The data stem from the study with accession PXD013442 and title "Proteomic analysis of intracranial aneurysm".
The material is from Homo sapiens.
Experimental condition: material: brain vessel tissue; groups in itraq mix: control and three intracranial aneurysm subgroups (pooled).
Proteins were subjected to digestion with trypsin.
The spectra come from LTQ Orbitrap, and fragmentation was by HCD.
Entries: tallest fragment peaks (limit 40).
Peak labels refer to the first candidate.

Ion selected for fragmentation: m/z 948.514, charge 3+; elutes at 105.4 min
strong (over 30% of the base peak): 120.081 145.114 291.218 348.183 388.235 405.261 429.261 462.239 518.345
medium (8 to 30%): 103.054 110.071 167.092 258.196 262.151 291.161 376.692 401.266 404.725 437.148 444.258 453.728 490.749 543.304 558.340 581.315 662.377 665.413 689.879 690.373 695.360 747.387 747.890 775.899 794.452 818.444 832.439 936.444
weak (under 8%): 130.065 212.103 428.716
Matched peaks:
405.261 → y_2
291.218 → y_1
388.235 → y_2-NH3
120.081 → imm(F)
518.345 → y_3
429.261 → b_3
690.373 → b_5
747.890 → b_11²⁺ 13C
747.387 → b_11²⁺
665.413 → y_4
543.304 → b_4
775.899 → b_12²⁺
558.340 → int(DGLK(itraq4))
662.377 → a_5
832.439 → b_13²⁺
258.196 → b_1
437.148 → int(C(cam)EF)
794.452 → y_5
401.266 → a_3
689.879 → b_10²⁺
936.444 → b_7
Best match: (itraq4)-IGNNFMDGLK(itraq4)DGIILC(cam)EFINK(itraq4) (very strong)
Calculated monoisotopic mass: 2842.5087 Da
Share of listed intensity explained: 65%
Backbone bonds with an ion: 14 of 20
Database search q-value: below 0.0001
Taxon: Homo sapiens
Observed mass: 2842.520 Da